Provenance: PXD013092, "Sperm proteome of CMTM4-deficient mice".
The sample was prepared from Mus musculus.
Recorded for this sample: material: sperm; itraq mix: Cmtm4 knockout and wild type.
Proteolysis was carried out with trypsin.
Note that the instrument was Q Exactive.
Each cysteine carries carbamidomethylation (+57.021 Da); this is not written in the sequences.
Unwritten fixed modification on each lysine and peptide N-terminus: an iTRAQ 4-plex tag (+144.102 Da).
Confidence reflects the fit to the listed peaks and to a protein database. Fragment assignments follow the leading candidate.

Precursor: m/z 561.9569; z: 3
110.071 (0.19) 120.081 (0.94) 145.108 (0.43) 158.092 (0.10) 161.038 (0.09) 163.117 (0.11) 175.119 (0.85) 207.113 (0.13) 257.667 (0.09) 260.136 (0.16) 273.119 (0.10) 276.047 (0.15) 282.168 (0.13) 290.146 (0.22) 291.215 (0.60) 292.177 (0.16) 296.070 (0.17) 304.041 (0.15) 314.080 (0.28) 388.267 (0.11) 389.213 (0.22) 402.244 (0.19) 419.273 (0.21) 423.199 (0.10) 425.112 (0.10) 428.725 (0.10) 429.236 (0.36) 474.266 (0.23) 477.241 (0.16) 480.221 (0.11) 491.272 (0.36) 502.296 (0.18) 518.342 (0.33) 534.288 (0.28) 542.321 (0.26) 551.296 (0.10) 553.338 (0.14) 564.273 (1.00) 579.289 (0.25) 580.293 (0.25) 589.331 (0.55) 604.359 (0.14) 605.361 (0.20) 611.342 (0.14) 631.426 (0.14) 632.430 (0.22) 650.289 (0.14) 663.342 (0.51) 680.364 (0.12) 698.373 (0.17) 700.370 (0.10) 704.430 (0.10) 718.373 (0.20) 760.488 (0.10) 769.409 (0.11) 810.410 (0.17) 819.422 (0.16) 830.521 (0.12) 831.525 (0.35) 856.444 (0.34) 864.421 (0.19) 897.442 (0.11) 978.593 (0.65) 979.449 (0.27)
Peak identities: 110.07 (imm(H)); 120.08 (imm(F)); 145.11 (cleaved tag); 158.09 (y1-NH3); 175.12 (y1); 282.17 (b1); 428.73 (b7-H2O^2); 429.24 (b2); 477.24 (y4); 542.32 (b3); 564.27 (y5); 611.34 (b4-H2O); 663.34 (y6); 698.37 (b5-H2O); 769.41 (b6-H2O); 810.41 (y7); 856.44 (b7-H2O); 897.44 (y8)
Peptide: HFISSASFVSNTSR
How sure: confident
PTMs: only the fixed ones
Mass error: -0.6 ppm
Share of listed intensity explained: 39%
Cleavages seen: 9 of 13
Protein match: O(6)-methylguanine-induced apoptosis 2 (Stpg1, Q9D2F5)
Order not fixed by the main ion series: S4-A6, N11-S13